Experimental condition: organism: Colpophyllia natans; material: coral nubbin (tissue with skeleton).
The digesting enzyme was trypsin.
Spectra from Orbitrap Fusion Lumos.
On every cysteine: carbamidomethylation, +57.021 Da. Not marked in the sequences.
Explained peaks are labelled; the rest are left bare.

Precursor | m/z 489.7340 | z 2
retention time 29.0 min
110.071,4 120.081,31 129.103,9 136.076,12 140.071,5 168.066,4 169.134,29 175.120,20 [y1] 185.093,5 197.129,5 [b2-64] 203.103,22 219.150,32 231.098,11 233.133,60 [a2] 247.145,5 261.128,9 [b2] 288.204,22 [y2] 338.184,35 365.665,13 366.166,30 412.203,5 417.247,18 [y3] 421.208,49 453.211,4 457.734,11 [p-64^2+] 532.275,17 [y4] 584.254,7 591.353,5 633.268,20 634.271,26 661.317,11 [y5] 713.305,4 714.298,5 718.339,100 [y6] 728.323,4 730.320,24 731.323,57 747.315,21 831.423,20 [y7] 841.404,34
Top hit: M(+15.99)LGEDELR
Chance of being right: 0.99
PTMs: oxidation on M1 | Chemical formula: C39H67N11O16S | Theoretical neutral mass: 977.4488 Da | Backbone bonds with an ion: 7 of 7 | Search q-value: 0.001